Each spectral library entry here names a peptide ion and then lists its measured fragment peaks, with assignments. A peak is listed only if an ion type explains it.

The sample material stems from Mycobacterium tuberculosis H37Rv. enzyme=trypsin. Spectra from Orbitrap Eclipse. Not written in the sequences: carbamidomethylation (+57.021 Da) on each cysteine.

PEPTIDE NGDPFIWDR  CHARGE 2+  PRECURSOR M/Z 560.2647
```text
120.081 [0.705] (imm F)
155.045 [0.133] (b2-NH3+)
158.093 [0.121] (y1-NH3+)
159.091 [0.152] (imm W)
172.072 [0.235] (b2+)
175.119 [0.578] (y1+)
270.073 [0.101] (b3-NH3+)
287.099 [0.094] (b3+)
290.146 [0.075] (y2+)
417.218 [0.206] (y6++)
476.223 [0.155] (y3+)
589.313 [0.249] (y4+)
736.383 [0.209] (y5+)
833.434 [1.000] (y6+)
```
Estimated confidence: 0.99

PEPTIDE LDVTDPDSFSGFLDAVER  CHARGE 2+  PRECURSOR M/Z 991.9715
```text
120.081 [0.047] (imm F)
175.119 [0.168] (y1+)
185.092 [0.062] (int. DP-CO)
187.108 [0.135] (int. DV-CO)
201.123 [0.219] (a2+)
213.087 [0.126] (int. DP)
215.102 [0.104] (int. DV)
217.083 [0.064] (int. TD)
229.118 [0.436] (b2+)
298.140 [0.222] (int. DVT-H2O)
300.120 [0.144] (int. PDS)
304.163 [0.086] (y2+)
316.151 [0.148] (int. DVT)
328.187 [0.215] (b3+)
403.235 [0.046] (y3+)
411.225 [0.170] (b4-H2O+)
429.235 [0.125] (b4+)
431.180 [0.072] (int. DVTD)
474.268 [0.517] (y4+)
526.251 [0.107] (b5-H2O+)
544.270 [0.096] (b5+)
589.295 [0.157] (y5+)
702.378 [0.163] (y6+)
711.338 [0.063] (y13-H2O++)
720.347 [0.242] (y13++)
738.326 [0.043] (b7-H2O+)
849.445 [0.111] (y7+)
906.471 [0.349] (y8+)
1140.575 [0.308] (y10+)
1209.580 [0.045] (y11-H2O+)
1227.605 [0.490] (y11+)
1342.623 [0.167] (y12+)
1343.628 [0.182] (y12+ isotope)
1421.685 [0.069] (y13-H2O+)
1439.681 [1.000] (y13+)
```
Estimated confidence: 0.99

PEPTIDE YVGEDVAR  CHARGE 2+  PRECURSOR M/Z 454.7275
```text
136.075 [0.795] (imm Y)
158.092 [0.033] (y1-NH3+)
159.077 [0.023] (int. GE-CO)
171.113 [0.022] (int. VA)
175.119 [0.217] (y1+)
187.072 [0.024] (int. GE)
229.129 [0.055] (y2-NH3+)
235.144 [0.607] (a2+)
246.156 [0.030] (y2+)
263.139 [0.033] (b2+)
302.098 [0.089] (int. GED)
328.197 [0.022] (y3-NH3+)
345.224 [0.223] (y3+)
401.169 [0.031] (int. VGED)
460.251 [0.103] (y4+)
589.290 [0.029] (y5+)
629.293 [0.027] (y6-NH3+)
646.315 [1.000] (y6+)
745.383 [0.192] (y7+)
```
Estimated confidence: 0.99